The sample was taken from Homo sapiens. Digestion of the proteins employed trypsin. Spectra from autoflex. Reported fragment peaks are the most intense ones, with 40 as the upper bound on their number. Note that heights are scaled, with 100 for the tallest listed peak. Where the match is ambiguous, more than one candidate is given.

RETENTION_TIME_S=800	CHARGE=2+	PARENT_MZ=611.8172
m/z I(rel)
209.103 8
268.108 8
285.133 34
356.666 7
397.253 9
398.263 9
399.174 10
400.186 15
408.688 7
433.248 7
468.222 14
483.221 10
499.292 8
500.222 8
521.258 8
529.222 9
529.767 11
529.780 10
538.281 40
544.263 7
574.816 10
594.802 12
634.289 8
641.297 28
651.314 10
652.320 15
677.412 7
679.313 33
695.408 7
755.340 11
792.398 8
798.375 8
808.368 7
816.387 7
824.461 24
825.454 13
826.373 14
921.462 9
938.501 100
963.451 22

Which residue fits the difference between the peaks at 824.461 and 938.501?
Observed difference: 114.040. Matching residue: asparagine (N). Residue mass: 114.043.

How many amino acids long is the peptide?
Residues: 10.

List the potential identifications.
FHNELNAHIK - firm, 99%

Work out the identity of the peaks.
209.103: internal AH
285.133: b2
397.253: y3
399.174: b3
529.767: b9-H2O 2+
538.281: y9 2+
641.297: b5
695.408: y6
755.340: b6
808.368: b7-H2O
824.461: y7
826.373: b7
921.462: y8-NH3
938.501: y8
963.451: b8